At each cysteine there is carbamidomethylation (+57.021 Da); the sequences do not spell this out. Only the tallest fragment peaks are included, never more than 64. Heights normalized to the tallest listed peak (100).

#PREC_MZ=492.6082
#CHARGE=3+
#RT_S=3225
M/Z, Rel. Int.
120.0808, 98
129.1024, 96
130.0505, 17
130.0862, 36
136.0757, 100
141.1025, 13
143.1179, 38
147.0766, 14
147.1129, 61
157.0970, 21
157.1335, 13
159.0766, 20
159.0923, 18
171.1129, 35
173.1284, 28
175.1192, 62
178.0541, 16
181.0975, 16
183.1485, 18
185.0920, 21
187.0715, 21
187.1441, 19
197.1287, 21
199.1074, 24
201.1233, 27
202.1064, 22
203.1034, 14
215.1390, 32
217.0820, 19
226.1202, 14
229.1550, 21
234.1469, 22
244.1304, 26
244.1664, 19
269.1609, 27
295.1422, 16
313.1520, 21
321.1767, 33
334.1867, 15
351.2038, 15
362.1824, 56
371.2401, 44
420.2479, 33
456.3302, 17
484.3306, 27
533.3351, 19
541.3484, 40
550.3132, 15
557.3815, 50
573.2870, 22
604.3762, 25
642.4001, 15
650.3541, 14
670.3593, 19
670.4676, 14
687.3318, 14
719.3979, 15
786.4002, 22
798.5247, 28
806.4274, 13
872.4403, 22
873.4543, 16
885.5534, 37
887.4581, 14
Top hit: RTLLGESDAIVSSK
Match probability: 99%
Modifications: none
Calculated mass: 1474.7991 Da
Neutral mass: 1474.803 Da
Labelled peaks:
y1	147.1129
y2	234.1469
y3	321.1767
y4	420.2479
y5	533.3351
y6	604.3762
y7	719.3979
y8	806.4274
b3	371.2401
b4	484.3306
b5	541.3484
b8	872.4403
y1-18	129.1024
y1-17	130.0862
y7-18(2+)	351.2038
a4	456.3302

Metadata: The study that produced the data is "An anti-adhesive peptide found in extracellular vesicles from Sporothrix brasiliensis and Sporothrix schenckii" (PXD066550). The sample under study is from Sporothrix sp. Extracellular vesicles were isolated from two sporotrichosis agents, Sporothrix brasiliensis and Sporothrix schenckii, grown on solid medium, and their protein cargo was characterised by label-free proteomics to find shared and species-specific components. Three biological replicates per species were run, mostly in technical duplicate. Proteins were subjected to digestion with trypsin. The mass spectrometer used was Orbitrap Exploris 480, with HCD as the fragmentation method.